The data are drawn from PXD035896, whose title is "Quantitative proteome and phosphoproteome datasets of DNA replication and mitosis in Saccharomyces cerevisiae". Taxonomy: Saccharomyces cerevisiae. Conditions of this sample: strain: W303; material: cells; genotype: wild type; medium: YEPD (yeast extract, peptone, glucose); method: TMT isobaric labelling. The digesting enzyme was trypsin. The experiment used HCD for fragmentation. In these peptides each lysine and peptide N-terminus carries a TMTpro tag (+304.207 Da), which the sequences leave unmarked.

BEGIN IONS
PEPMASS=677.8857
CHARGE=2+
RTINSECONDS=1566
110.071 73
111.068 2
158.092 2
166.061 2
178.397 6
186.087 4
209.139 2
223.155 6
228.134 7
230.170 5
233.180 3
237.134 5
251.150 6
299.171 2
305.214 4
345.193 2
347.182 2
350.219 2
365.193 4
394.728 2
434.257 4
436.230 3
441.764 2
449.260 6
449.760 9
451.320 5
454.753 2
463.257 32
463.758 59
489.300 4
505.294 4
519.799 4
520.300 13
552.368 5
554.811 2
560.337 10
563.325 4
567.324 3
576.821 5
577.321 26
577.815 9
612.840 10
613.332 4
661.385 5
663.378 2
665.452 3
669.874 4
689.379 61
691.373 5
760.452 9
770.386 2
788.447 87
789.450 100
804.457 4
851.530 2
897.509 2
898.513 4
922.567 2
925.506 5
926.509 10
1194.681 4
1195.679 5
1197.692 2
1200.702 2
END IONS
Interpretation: PSAEVHINAL (confidence 99%)
Modifications: only the fixed ones
Elemental formula: C54[13C]7H100N14[15N]2O18
Theoretical neutral mass: 1353.7577 Da
Precursor mass error: -0.6 ppm
Backbone bonds with an ion: 7 of 9
From protein: V-type proton ATPase subunit G (VMA10, P48836)
Protein positions: 105-114
Protein's organism: Saccharomyces cerevisiae
Measured neutral mass: 1353.757 Da
Stretches of unproven order: P1-S2, A9-L10
Peak labels:
788.447: b5
110.071: immonium H
689.379: b4
463.257: b6^2
560.337: b3
760.452: a5
228.134: internal IN
251.150: internal HI
223.155: internal HI-CO
661.385: a4
925.506: b6
237.134: internal VH
576.821: b8^2
305.214: tag ion
519.799: b7^2
365.193: internal HIN
489.300: b2
186.087: internal NA
567.324: y5
436.230: internal HINA
158.092: internal NA-CO
299.171: y3-H2O
350.219: internal VHI
897.509: a6
209.139: internal VH-CO